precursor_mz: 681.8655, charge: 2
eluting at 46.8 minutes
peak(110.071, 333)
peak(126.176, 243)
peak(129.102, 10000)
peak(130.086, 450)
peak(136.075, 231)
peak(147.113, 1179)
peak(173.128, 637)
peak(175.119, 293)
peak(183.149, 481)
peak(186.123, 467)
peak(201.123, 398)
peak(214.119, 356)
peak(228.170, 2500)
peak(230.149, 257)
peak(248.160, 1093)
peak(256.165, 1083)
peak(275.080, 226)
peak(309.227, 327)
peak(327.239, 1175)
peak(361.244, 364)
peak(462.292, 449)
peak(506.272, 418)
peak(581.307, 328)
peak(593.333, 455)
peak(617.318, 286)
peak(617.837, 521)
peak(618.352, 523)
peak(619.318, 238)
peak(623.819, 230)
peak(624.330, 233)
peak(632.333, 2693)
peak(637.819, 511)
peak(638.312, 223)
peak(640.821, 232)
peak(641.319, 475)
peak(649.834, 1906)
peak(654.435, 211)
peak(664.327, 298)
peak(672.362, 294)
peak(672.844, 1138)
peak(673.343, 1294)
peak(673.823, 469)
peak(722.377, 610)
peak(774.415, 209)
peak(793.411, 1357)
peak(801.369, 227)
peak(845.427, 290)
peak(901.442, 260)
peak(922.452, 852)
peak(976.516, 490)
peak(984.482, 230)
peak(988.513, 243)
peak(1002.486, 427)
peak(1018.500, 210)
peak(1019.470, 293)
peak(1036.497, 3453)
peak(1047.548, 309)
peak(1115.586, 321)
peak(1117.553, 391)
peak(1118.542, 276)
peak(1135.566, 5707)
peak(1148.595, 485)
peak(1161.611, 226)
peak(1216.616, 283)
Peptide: VKVNEAEMTLTK
P(correct): 99%
Mods: none; Error: -4.4 ppm; Matched intensity: 69%; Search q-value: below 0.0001; Precursor neutral mass: 1361.716 Da; Residues whose order the peaks leave open: none
Identified fragments:
y1-18 129.102
y10 1135.566
y9 1036.497
y11^2 632.333
b2 228.170
y7 793.411
y1 147.113
b3 327.239
y2 248.160
y8 922.452
y6 722.377
internal-VN-28 186.123
y5 593.333
y1-17 130.086
y4 462.292
b9 1002.486
y10-18 1117.553
y3 361.244
internal-VN 214.119
b3-18 309.227
y9-17 1019.470
b11 1216.616
y10-17 1118.542
b8 901.442
y2-18 230.149
b6-17 624.330
y11-17^2 623.819
b9-18 984.482

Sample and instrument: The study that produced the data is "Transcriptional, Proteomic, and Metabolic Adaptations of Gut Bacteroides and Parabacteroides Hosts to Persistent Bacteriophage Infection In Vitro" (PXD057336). Proteolysis: trypsin. Acquisition details: instrument Orbitrap Exploris 480, fragmentation HCD.